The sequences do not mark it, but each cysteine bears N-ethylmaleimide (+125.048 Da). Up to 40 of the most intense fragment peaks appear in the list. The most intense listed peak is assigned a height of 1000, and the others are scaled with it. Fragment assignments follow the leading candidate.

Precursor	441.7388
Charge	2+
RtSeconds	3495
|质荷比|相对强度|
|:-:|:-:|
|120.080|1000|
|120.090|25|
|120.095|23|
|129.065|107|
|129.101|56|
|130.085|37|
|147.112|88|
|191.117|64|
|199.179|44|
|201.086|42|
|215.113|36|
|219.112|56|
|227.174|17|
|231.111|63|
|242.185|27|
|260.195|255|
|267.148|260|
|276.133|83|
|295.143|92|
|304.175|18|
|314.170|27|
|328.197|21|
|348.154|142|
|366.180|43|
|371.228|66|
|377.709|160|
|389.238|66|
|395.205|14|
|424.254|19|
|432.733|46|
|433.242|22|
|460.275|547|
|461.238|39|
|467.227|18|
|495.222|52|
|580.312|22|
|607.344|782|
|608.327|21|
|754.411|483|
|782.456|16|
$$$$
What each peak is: 147.112 y1 +K; 260.195 y2 +L; 389.238 y3 +E; 460.275 y4 +A; 607.344 y5 +F; 304.175 y5²⁺; 754.411 y6 +F; 377.709 y6²⁺; 129.065 b2 +GA; 276.133 b3 +F; 129.101 y1-H2O; 130.085 y1-NH3; 242.185 y2-H2O; 371.228 y3-H2O; 432.733 precursor-H2O²⁺; 191.117 internal AF-CO; 201.086 internal AE; 219.112 internal AF; 267.148 internal FF-CO; 295.143 internal FF; 314.170 internal AEL; 348.154 internal FAE; 366.180 internal AFF; 461.238 internal FAEL; 495.222 internal FFAE; 120.080 F immonium
Likeliest peptide: GAFFAELK [0.99]
Modified residues: none
Elemental formula: C43H63N9O11
Monoisotopic mass: 881.4647 Da
Precursor error: -1.9 ppm
Explained intensity: 93%
Cleavages seen: 6 of 7
Measured neutral mass: 881.463 Da
Order not fixed by the main ion series: G1-A2

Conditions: Organisms in this study: Yarrowia lipolytica and Rhodotorula toruloides. Experimental condition: strain: IFO0880; material: cells; method: label-free data-dependent acquisition, Orbitrap Fusion Lumos. The digest was prepared with trypsin. Fragmentation used: HCD.